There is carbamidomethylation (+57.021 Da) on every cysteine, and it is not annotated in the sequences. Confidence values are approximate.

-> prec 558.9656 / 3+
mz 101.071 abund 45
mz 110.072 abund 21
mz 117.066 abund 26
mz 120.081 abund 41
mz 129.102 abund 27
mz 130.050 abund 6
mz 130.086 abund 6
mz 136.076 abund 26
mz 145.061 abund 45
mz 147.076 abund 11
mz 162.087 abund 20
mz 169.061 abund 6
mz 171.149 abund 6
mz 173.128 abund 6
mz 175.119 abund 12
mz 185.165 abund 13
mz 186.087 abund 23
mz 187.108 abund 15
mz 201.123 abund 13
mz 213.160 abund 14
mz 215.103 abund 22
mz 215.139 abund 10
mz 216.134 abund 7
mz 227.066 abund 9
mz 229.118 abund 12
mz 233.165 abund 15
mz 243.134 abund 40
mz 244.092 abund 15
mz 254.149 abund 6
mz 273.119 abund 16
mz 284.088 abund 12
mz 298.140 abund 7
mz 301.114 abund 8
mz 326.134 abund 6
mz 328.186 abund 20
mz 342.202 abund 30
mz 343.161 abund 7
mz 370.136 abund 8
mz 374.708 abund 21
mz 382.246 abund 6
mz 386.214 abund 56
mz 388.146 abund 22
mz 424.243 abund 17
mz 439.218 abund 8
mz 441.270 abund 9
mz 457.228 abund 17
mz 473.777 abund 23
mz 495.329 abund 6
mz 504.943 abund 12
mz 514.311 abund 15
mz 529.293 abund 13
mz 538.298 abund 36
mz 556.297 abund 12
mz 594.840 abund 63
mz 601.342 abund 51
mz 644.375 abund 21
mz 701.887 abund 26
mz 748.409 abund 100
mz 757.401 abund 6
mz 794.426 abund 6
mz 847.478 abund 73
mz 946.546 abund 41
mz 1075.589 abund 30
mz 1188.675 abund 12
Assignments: 748.409 [y6] | 847.478 [y7] | 594.840 [y10++] | 386.214 [y3] | 601.342 [y5] | 101.071 [imm Q] | 145.061 [b2] | 120.081 [imm F] | 946.546 [y8] | 243.134 [internal LE] | 538.298 [y9++] | 342.202 [internal VLE] | 1075.589 [y9] | 701.887 [y12++] | 117.066 [a2] | 473.777 [y8++] | 186.087 [internal GQ] | 215.103 [internal DV] | 388.146 [b4] | 374.708 [y6++] | 644.375 [y11++] | 328.186 [internal DVL] | 457.228 [internal DVLE] | 424.243 [y7++] | 273.119 [b3] | 514.311 [y4] | 187.108 [internal DV-CO] | 244.092 [internal QD] | 213.160 [internal VL] | 185.165 [internal VL-CO] | 201.123 [internal EV-CO] | 529.293 [y9-H2O++] | 175.119 [y1] | 1188.675 [y10] | 229.118 [internal EV] | 215.139 [internal LE-CO] | 441.270 [internal VLEV] | 370.136 [b4-H2O] | 301.114 [internal GQD] | 216.134 [internal SK] | 343.161 [internal QDV] | 757.401 [y13-NH3++] | 794.426 [y14++]
Peptide matches:
1. SGQDVLEVVFSKPNR (almost certain, 99%)
Formula: C73H119N21O24
Calculated monoisotopic mass: 1673.8737 Da
Error: +0.8 ppm
Cleavages seen: 13 of 14
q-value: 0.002
Neutral mass: 1673.875 Da
Residues the ladder does not order: P13-N14

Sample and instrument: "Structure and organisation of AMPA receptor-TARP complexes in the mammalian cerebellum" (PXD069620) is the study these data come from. The sample was taken from Sus scrofa domesticus. Synaptosomes were solubilised in digitonin or LMNG, with optional anti-GluA2 pre-depletion, then GluA4 complexes were purified by nanobody. Eluates were reduced, alkylated and trypsin-digested, then desalted on stage tips. Nano-LC C18 Q Exactive Plus DDA top15; MaxQuant LFQ/iBAQ. Experimental condition: material: cerebellar synaptosome AMPA receptor complexes; treatment: GluA4 nanobody (Nb74) pull-down. Protease for the digest: trypsin. MS/MS on Q Exactive Plus, fragmentation by HCD.